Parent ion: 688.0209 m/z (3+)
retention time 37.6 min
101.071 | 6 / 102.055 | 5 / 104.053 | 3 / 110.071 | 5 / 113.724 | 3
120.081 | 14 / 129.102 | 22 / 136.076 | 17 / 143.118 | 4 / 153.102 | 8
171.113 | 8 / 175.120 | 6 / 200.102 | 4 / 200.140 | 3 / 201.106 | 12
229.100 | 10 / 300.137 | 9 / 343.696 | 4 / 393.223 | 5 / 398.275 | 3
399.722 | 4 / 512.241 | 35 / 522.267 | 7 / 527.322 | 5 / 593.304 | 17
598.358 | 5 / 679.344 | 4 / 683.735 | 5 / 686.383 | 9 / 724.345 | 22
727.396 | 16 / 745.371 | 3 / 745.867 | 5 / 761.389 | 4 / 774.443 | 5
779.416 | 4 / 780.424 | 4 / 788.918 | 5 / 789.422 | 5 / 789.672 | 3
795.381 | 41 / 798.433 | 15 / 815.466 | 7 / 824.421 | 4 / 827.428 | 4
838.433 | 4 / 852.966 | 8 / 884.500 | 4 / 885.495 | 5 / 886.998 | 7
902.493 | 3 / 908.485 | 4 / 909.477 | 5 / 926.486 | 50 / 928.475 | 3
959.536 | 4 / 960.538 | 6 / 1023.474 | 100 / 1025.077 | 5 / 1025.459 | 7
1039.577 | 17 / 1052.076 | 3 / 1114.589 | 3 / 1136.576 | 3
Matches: {"AKVVEAEAQIPMAMAEAFR": "99%"}
Modifications: none
Calculated monoisotopic mass: 2061.0387 Da
Precursor error: +1.0 ppm
Share of listed intensity explained: 68%
Cleavages seen: 14 of 18
Species: Akkermansia muciniphila
Measured neutral mass: 2061.041 Da
Stretches of unproven order: A1-K2, P11-M12, A17-F18
What each peak is:
101.071 immonium Q
102.055 immonium E
104.053 immonium M
120.081 immonium F
175.120 y_1
200.102 internal AQ
200.140 b_2
201.106 internal PM-CO
229.100 internal PM
300.137 internal PMA
393.223 y_3
398.275 b_4
399.722 b_8++
512.241 y_9++
522.267 y_4
527.322 b_5
593.304 y_5
598.358 b_6
724.345 y_6
727.396 b_7
780.424 b_8-H2O
795.381 y_7
798.433 b_8
908.485 b_9-H2O
909.477 b_9-NH3
926.486 b_9
1023.474 y_9
1039.577 b_10
1136.576 y_10

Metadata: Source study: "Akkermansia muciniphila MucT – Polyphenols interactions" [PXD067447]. Sample organism: Akkermansia muciniphila ATCC BAA-835. The digest was prepared with trypsin. Acquisition details: instrument Orbitrap Exploris 480, fragmentation HCD.